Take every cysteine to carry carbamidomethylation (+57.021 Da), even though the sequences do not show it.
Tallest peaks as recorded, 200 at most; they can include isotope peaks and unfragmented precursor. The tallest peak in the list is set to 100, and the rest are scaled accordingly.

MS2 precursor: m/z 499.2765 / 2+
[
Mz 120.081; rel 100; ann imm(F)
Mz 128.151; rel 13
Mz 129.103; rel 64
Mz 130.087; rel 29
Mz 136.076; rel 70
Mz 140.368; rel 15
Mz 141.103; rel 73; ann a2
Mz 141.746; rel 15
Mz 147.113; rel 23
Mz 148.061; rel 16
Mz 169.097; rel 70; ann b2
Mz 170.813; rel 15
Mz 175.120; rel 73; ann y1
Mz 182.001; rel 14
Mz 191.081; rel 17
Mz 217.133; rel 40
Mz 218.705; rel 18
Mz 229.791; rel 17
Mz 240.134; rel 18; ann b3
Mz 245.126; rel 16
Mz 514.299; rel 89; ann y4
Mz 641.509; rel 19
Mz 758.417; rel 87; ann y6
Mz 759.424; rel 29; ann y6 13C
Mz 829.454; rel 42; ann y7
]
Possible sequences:
1. APAPFPLER: low
2. APAPFPIER: low
Neutral mass: 996.538 Da

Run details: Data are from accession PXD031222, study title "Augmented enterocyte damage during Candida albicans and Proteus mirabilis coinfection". Species in the dataset: Candida albicans and Proteus mirabilis HI4320. Sample conditions: strain: HI4320; medium: KBM cell culture medium; treatment: none (unconditioned medium); time: 5 h. Peptides were produced with trypsin as the protease. These spectra were measured on Q Exactive HF.